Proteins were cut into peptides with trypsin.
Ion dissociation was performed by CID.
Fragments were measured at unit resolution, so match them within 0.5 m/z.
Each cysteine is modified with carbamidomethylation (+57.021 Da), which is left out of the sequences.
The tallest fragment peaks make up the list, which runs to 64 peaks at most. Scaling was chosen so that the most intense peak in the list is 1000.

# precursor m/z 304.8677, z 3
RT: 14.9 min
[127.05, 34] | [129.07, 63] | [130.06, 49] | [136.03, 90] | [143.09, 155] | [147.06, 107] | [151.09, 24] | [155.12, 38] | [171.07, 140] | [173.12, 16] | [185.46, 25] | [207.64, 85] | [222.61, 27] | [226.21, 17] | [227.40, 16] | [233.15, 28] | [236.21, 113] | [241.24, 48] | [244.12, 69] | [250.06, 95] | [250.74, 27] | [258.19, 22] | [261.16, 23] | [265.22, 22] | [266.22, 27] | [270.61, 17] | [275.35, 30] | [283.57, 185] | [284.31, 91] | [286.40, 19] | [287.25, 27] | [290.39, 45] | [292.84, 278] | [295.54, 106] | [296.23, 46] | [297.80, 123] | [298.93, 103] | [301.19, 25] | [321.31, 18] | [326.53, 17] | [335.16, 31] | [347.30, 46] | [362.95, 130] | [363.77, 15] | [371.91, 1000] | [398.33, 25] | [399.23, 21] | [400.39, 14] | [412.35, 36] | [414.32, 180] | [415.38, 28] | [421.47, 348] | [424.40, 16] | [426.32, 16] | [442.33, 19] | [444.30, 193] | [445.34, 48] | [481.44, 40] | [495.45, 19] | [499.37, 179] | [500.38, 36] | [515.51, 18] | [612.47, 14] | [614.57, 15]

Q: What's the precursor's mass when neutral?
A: It comes to 911.581 Da, via (m/z − 1.00728) × 3.

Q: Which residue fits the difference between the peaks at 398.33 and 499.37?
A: That is a gap of 101.04, so it matches threonine (T) (residue mass 101.05).

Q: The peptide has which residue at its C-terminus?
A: Lysine, K.

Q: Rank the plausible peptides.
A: AVKVTLGPK (firm)

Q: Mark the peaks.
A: 371.91 -> y7++, 421.47 -> y8++, 414.32 -> y4, 499.37 -> b5, 143.09 -> a2, 171.07 -> b2, 297.80 -> b6-H2O++, 147.06 -> y1, 250.06 -> b5++, 207.64 -> y4++, 244.12 -> y2, 129.07 -> y1-H2O, 500.38 -> b5 isotope, 335.16 -> b7++, 415.38 -> y4 isotope, 301.19 -> y3, 398.33 -> b4, 258.19 -> y5++

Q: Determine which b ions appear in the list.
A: b2, b4, b5 and b7.

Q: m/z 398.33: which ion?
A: m/z 398.33 is due to b4, that is, the first 4 residues (AVKV), charge 1+.